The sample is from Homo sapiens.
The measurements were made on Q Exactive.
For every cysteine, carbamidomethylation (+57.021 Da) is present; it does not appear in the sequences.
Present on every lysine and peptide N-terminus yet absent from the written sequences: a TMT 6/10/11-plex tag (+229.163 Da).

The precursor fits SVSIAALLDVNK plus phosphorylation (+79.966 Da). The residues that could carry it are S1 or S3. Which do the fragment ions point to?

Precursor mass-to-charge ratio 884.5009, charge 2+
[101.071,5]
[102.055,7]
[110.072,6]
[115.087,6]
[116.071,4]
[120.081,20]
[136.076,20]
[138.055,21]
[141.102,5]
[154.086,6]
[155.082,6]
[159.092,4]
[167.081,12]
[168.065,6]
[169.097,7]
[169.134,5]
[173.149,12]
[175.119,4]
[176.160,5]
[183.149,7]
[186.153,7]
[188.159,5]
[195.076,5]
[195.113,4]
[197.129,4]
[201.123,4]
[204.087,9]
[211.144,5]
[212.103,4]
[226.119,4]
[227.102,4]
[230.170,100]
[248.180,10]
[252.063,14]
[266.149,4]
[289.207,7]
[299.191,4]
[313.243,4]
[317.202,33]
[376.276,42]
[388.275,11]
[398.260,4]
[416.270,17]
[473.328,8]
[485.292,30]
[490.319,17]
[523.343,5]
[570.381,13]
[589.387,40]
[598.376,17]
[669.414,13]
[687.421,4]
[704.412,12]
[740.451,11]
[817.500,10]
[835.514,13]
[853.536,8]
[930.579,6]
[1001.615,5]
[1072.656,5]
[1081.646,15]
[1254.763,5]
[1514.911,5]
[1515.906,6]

Site assignment: S3 (SVS[+79.9663]IAALLDVNK). Agreement with b1+ at 317.202 and b2+ at 416.270 is found for S3 but not for S1.

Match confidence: 0.99
Annotated peaks:
mz,ion
230.170,whole tag
376.276,y1+
589.387,y3+
317.202,b1+
485.292,b3-H3PO4+
598.376,b4-H3PO4+
490.319,y2+
416.270,b2+
1081.646,b9-H3PO4+
835.514,parent-H3PO4++
669.414,b5-H3PO4+
704.412,y4+
388.275,a2+
740.451,b6-H3PO4+
817.500,y5+
853.536,b7-H3PO4+
289.207,a1+
930.579,y6+
1072.656,y8+
1001.615,y7+
1254.763,y10-H3PO4+
398.260,b2-H2O+